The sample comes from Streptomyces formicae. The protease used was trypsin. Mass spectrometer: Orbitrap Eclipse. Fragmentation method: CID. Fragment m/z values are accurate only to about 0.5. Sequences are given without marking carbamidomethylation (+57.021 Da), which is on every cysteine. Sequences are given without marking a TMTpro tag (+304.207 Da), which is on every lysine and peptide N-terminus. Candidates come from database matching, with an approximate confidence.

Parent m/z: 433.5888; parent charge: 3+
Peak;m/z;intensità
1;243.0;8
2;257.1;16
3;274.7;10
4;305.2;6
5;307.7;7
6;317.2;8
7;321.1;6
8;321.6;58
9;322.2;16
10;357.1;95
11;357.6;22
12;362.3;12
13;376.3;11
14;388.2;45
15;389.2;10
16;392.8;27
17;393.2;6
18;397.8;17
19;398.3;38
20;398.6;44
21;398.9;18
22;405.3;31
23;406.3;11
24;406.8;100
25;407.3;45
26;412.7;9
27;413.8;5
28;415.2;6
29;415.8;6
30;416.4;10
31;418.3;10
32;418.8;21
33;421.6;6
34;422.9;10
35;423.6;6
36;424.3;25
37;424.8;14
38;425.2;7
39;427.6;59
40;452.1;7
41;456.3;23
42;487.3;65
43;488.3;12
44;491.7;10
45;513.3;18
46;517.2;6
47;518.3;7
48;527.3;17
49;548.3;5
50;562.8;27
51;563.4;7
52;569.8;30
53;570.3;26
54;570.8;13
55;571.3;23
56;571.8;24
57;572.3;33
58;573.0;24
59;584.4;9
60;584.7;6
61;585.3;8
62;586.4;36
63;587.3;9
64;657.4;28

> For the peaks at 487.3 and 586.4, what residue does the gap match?
The peaks are 99.1 apart, matching valine (V) with residue mass 99.1.

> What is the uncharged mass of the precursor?
Applying (m/z − 1.00728) × 3 yields 1297.745 Da.

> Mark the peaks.
mz,ion
406.8,b(5)^2+
357.1,b(4)^2+
487.3,y(5)
427.6,precursor-H2O^3+
321.6,b(3)^2+
388.2,y(4)
586.4,y(6)
657.4,y(7)
562.8,b(9)^2+
456.3,b(6)^2+
513.3,b(2)
527.3,b(8)^2+
257.1,b(2)^2+
488.3,y(5) 13C
376.3,b(1)
389.2,y(4) 13C
491.7,b(7)^2+
587.3,y(6) 13C
317.2,y(3)

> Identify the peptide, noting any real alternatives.
#1 AHEAVVAAAR (prob. 0.99)

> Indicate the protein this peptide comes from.
TPR repeat (KY5_3498c, A0A291QAG2), residues 117 to 126.

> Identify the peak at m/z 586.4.
At m/z 586.4: y(6), corresponding to the last 6 residues (VVAAAR), charge 1+.

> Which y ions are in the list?
y3, y4, y5, y6 and y7.

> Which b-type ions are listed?
b1, b2, b3, b4, b5, b6, b7, b8 and b9.